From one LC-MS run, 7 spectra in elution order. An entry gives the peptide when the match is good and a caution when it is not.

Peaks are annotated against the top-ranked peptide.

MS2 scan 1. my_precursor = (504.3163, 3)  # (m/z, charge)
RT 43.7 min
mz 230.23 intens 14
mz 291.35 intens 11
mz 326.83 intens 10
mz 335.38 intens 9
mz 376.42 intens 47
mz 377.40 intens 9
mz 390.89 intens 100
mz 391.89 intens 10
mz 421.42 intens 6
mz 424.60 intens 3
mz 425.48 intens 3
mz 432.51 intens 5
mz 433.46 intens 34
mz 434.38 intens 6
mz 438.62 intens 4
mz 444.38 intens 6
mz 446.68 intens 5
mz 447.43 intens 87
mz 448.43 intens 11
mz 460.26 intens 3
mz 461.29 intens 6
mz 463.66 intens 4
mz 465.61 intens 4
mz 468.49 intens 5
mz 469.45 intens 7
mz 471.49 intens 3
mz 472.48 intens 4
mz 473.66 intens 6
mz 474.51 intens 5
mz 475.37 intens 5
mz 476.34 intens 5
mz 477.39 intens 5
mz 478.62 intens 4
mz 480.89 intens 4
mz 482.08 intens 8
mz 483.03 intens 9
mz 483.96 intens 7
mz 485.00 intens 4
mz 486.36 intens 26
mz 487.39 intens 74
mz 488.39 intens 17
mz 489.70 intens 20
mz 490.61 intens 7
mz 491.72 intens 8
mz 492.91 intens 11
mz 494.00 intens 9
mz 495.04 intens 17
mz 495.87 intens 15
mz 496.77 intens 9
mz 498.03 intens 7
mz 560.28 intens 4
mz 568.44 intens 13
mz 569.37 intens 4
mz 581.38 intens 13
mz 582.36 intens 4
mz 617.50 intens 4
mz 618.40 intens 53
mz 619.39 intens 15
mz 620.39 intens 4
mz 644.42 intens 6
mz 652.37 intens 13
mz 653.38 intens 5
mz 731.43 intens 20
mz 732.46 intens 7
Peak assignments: 376.42 (y1 +K(+229.16)); 618.40 (y3 +IE); 731.43 (y4 +I); 444.38 (b2 +(+229.16)-TL); 581.38 (b3 +H); 291.35 (b3^2+); 652.37 (b4 +A); 326.83 (b4^2+); 390.89 (b5^2+ +Q); 447.43 (b6^2+ +I); 568.44 (b8^2+ +IE); 495.04 (b7-H2O^2+); 377.40 (y1 13C); 582.36 (b3 13C); 619.39 (y3 13C); 653.38 (b4 13C); 732.46 (y4 13C)
Peptide candidates: {"(+229.16)-TLHAQIIEK(+229.16)": "99%"}
Modified residues: a TMT 6/10/11-plex tag on the N-terminus and a TMT 6/10/11-plex tag on K9 | Elemental formula: C63[13C]8H121N15[15N]2O18 | Monoisotopic mass: 1509.9285 Da | Cleavages seen: 6 of 8 | Species: Homo sapiens

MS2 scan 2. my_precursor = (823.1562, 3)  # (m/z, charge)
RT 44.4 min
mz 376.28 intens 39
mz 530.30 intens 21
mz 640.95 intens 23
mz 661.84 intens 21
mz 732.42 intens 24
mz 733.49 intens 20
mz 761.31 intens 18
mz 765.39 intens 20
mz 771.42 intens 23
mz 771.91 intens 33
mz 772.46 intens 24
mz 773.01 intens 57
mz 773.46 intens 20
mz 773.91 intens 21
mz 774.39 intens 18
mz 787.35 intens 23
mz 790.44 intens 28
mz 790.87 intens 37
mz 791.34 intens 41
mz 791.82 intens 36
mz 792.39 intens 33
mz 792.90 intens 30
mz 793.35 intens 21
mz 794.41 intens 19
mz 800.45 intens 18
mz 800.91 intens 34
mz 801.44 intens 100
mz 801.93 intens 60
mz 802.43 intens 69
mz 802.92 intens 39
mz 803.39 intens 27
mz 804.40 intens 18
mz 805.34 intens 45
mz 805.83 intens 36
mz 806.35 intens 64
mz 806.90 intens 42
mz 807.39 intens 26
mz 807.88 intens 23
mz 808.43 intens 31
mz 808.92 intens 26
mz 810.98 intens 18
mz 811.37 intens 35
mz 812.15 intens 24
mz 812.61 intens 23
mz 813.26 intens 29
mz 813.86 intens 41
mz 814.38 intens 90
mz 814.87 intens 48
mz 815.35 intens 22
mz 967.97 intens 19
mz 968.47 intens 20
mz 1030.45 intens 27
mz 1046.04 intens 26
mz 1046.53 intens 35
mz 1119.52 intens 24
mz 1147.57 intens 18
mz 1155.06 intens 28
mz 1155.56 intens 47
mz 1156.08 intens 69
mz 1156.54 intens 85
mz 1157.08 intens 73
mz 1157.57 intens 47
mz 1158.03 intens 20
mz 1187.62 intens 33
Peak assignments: 376.28 (y1 +K(+229.16)); 1187.62 (y6); 773.01 (y7^2+ +K(+229.16)); 968.47 (y11^2+); 1046.04 (y13^2+ +GV); 640.95 (b8^2+)
Peptide candidates: {"(+229.16)-FGVSSESK(+229.16)PEEVK(+229.16)K(+229.16)": "90%"}
Modified residues: a TMT 6/10/11-plex tag on the N-terminus, a TMT 6/10/11-plex tag on K8, a TMT 6/10/11-plex tag on K13 and a TMT 6/10/11-plex tag on K14 | Elemental formula: C100[13C]16H191N21[15N]4O32 | Monoisotopic mass: 2466.4505 Da | Cleavages seen: 5 of 13 | Species: Homo sapiens

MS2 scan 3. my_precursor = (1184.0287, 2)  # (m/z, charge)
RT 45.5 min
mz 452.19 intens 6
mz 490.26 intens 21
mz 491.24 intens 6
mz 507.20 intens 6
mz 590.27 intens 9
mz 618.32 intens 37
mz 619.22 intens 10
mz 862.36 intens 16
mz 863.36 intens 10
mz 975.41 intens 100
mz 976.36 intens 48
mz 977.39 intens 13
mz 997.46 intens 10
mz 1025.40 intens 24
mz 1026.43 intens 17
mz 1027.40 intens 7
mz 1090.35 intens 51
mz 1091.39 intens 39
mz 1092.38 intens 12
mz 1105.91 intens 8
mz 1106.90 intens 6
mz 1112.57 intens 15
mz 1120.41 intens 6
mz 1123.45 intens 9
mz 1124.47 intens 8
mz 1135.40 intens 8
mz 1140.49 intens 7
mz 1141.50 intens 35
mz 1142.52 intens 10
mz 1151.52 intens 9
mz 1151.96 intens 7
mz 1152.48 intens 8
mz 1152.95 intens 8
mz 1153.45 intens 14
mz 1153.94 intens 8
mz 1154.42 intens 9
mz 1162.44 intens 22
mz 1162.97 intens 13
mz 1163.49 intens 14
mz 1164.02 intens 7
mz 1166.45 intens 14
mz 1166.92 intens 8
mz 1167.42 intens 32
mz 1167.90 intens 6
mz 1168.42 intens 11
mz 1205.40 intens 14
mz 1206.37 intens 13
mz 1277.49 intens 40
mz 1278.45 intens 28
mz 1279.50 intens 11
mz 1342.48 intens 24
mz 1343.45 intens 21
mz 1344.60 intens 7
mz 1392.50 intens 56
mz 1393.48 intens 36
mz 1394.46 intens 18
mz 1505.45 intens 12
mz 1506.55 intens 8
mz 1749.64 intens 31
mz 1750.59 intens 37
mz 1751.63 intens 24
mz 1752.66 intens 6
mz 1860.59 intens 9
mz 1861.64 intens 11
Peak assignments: 452.19 (y4); 975.41 (y9); 1090.35 (y10 +D); 1205.40 (y11 +D); 1342.48 (y12 +H); 1505.45 (y13 +Y); 1749.64 (y15 +PF); 490.26 (b2 +(+229.16)-ME); 618.32 (b3 +Q); 862.36 (b5 +PF); 1025.40 (b6 +Y); 1162.44 (b7 +H); 1277.49 (b8 +D); 1392.50 (b9 +D); 590.27 (a3); 997.46 (a6); 491.24 (b2 13C); 619.22 (b3 13C); 863.36 (b5 13C); 976.36 (y9 13C); 1026.43 (b6 13C); 1091.39 (y10 13C); 1206.37 (y11 13C); 1278.45 (b8 13C); 1343.45 (y12 13C); 1393.48 (b9 13C); 1506.55 (y13 13C); 1750.59 (y15 13C)
Peptide candidates: {"(+229.16)-MEQPFYHDDSYTATGYGR": "90%"}
Modified residues: a TMT 6/10/11-plex tag on the N-terminus | Elemental formula: C102[13C]4H148N25[15N]O34S | Monoisotopic mass: 2366.0477 Da | Cleavages seen: 8 of 17 | Species: Homo sapiens

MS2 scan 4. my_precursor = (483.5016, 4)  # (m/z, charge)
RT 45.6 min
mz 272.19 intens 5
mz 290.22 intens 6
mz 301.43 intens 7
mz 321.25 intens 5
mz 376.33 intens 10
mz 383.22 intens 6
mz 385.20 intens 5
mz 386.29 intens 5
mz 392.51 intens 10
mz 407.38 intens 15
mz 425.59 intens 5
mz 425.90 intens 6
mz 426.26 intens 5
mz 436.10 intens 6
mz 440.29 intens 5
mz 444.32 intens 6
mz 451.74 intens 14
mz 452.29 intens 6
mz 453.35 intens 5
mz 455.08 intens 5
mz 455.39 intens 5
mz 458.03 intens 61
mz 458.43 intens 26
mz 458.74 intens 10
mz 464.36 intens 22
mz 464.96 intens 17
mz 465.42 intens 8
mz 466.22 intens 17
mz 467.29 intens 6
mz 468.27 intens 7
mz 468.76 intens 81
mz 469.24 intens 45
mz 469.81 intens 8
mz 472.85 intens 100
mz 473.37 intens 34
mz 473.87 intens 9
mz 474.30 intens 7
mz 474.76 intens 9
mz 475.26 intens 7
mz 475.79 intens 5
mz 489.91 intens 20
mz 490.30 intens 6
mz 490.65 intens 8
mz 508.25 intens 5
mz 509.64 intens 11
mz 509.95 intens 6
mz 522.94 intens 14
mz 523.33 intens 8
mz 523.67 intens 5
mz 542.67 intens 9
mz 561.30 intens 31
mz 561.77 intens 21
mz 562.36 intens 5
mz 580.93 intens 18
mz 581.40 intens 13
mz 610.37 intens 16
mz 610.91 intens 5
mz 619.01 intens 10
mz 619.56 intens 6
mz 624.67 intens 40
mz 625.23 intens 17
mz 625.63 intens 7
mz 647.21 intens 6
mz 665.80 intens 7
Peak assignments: 272.19 (y2 +PR); 386.29 (y4 +GG); 473.37 (y5 +S); 580.93 (y12^2+)
Peptide candidates: {"(+229.16)-SAPSQASSFTPPASGGPR": "50%"}

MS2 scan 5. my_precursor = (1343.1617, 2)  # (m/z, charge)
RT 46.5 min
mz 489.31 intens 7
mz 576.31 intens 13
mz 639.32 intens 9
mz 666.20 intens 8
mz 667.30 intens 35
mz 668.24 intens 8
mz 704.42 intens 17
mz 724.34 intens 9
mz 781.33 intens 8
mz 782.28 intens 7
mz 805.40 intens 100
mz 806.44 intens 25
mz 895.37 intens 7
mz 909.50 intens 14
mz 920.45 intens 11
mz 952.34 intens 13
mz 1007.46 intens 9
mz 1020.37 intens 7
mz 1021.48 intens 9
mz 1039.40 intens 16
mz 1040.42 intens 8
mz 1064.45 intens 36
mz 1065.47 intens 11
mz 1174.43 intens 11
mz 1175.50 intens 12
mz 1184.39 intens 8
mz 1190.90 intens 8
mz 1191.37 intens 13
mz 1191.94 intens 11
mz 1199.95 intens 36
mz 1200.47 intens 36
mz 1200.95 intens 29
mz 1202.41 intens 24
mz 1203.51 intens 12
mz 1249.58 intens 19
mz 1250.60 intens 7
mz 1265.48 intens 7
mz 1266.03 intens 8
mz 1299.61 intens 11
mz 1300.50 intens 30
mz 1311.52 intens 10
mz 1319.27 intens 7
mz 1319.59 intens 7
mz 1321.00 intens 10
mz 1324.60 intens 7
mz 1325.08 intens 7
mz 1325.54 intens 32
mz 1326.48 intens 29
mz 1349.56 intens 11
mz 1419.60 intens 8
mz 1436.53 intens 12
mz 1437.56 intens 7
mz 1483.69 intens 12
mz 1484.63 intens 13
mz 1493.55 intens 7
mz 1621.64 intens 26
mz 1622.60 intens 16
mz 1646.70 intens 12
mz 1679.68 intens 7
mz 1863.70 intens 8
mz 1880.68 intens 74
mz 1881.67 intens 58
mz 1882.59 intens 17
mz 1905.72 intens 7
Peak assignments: 489.31 (y2 +LK(+229.16)); 576.31 (y3 +S); 704.42 (y5 +GA); 805.40 (y6 +T); 920.45 (y7 +D); 1007.46 (y8 +S); 1064.45 (y9 +G); 1249.58 (y11 +GQ); 1483.69 (y13 +FS); 1646.70 (y14 +Y); 1199.95 (y24^2+); 667.30 (b5); 724.34 (b6 +G); 781.33 (b7 +G); 895.37 (b9 +GG); 952.34 (b10 +G); 1039.40 (b11 +S); 1202.41 (b12 +Y); 1349.56 (b13 +F); 1436.53 (b14 +S); 1493.55 (b15 +G); 1621.64 (b16 +Q); 1880.68 (b19 +GSD); 1175.50 (y10-NH3); 1319.59 (y12-NH3); 1021.48 (b11-H2O); 1184.39 (b12-H2O); 1419.60 (b14-NH3); 1863.70 (b19-NH3); 639.32 (a5); 668.24 (b5 13C); 806.44 (y6 13C); 1040.42 (b11 13C); 1065.47 (y9 13C); 1203.51 (b12 13C); 1250.60 (y11 13C); 1437.56 (b14 13C); 1484.63 (y13 13C); 1622.60 (b16 13C); 1881.67 (b19 13C)
Peptide candidates: {"(+229.16)-GPGPEGGGGGSYFSGQGSDTGASLK(+229.16)": "99%"}
Modified residues: a TMT 6/10/11-plex tag on the N-terminus and a TMT 6/10/11-plex tag on K25 | Elemental formula: C109[13C]8H179N29[15N]2O41 | Monoisotopic mass: 2684.3084 Da | Cleavages seen: 18 of 24 | Species: Homo sapiens

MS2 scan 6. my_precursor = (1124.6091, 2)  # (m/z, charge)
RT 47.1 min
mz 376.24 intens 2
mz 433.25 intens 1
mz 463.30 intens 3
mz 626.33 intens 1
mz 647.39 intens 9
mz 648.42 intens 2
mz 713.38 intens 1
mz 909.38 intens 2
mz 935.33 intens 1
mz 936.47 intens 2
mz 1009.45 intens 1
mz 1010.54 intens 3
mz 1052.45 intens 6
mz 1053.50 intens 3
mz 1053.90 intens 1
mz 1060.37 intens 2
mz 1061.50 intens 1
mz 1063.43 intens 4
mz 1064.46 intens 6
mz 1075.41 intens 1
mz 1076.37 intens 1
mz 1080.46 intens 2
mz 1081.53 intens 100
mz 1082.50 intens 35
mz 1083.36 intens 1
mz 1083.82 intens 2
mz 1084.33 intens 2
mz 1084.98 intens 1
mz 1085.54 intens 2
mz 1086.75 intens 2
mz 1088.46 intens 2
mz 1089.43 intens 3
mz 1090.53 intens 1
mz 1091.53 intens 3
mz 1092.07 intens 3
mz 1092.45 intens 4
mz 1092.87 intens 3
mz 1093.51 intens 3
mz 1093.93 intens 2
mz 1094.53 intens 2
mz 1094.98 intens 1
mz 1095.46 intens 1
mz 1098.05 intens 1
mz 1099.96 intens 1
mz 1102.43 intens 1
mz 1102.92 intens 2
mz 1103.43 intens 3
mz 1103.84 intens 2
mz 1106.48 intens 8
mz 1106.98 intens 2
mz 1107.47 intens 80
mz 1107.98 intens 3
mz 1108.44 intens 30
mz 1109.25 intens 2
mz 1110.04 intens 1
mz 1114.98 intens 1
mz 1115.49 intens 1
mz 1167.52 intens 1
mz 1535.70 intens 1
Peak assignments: 376.24 (y1 +K(+229.16)); 463.30 (y2 +S); 647.39 (y4 +PS); 1081.53 (b9); 1063.43 (b9-H2O); 648.42 (y4 13C); 1082.50 (b9 13C)
Peptide candidates: {"(+229.16)-DAPISPASIASSSSTPSSK(+229.16)": "90%"}
Modified residues: a TMT 6/10/11-plex tag on the N-terminus and a TMT 6/10/11-plex tag on K19 | Elemental formula: C90[13C]8H164N22[15N]2O35 | Monoisotopic mass: 2247.2000 Da | Cleavages seen: 4 of 18 | Species: Homo sapiens

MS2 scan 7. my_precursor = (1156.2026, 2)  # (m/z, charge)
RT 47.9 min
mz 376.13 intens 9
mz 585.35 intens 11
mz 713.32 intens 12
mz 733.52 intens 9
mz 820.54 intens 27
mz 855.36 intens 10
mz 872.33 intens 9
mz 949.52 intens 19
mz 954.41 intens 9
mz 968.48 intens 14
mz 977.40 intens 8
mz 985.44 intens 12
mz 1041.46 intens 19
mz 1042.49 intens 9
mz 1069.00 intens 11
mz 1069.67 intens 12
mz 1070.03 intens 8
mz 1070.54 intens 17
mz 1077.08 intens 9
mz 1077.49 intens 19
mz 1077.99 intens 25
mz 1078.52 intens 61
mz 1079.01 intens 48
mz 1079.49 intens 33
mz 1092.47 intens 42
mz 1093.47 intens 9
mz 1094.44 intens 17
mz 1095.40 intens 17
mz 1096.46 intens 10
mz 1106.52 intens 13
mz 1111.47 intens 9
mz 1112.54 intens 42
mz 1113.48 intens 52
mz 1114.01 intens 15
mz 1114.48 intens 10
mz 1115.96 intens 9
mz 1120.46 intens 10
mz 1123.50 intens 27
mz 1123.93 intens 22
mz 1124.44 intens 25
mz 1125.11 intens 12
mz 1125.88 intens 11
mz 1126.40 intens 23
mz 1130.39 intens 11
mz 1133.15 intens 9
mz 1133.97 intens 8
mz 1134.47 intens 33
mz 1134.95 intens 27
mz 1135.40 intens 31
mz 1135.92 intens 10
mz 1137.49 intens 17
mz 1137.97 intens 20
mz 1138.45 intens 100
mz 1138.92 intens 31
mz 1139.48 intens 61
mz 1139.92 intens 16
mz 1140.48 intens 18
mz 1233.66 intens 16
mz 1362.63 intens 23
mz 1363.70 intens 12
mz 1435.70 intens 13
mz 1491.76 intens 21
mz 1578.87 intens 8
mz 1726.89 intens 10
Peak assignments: 376.13 (y1 +K(+229.16)); 733.52 (y2 +K(+229.16)); 820.54 (y3 +S); 949.52 (y4 +E); 1078.52 (y5 +E); 1435.70 (y6 +K(+229.16)); 1726.89 (y8 +QY); 585.35 (b3 +(+229.16)-LLE); 713.32 (b4 +Q); 1233.66 (b6 +YK(+229.16)); 1362.63 (b7 +E); 1491.76 (b8 +E); 1578.87 (b9 +S); 1363.70 (b7 13C)
Peptide candidates: {"(+229.16)-LLEQYK(+229.16)EESK(+229.16)K(+229.16)": "99%"}
Modified residues: a TMT 6/10/11-plex tag on the N-terminus, a TMT 6/10/11-plex tag on K6, a TMT 6/10/11-plex tag on K10 and a TMT 6/10/11-plex tag on K11 | Elemental formula: C94[13C]16H183N19[15N]4O29 | Monoisotopic mass: 2310.3970 Da | Cleavages seen: 8 of 10 | Species: Homo sapiens

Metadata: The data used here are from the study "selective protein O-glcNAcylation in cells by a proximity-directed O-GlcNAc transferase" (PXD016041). This sample is of Homo sapiens origin. The protein sample was treated with trypsin for digestion. Which instrument and fragmentation? LTQ Orbitrap and CID. Fragment masses are of low resolution, good to about 0.5 m/z.